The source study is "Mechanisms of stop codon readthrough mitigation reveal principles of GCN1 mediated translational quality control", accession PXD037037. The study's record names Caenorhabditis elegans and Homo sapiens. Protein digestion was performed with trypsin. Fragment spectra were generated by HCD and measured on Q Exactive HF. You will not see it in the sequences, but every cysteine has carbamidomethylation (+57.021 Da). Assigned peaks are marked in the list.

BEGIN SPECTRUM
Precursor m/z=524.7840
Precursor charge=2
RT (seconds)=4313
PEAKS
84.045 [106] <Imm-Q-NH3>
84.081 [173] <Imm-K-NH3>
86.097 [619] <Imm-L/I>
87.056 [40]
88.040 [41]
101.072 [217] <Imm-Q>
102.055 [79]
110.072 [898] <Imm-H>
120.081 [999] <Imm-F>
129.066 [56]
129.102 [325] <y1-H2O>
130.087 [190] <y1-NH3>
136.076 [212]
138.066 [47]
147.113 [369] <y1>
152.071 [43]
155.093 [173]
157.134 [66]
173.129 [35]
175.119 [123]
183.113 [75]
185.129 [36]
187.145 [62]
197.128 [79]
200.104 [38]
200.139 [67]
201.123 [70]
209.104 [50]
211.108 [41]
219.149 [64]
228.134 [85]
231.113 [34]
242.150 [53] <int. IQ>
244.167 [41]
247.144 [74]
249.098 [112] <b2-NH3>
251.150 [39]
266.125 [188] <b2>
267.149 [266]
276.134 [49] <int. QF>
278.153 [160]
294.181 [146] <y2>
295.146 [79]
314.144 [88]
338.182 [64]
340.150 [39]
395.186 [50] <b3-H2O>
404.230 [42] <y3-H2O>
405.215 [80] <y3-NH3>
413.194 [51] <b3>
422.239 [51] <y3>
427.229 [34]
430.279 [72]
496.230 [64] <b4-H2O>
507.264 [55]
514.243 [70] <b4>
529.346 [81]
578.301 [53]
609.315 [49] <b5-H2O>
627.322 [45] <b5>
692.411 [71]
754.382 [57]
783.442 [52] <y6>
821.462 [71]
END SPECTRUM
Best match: HQFTIQFK
Estimated confidence: 99%
Mods: none
Molecular formula: C50H73N13O12
Theoretical neutral mass: 1047.5502 Da
Matched intensity: 63%
Backbone bonds with an ion: 6 of 7
From protein: Integrin alpha ina-1 (ina-1, Q03600)
Location: 761-768
Protein's organism: Caenorhabditis elegans
Neutral mass: 1047.553 Da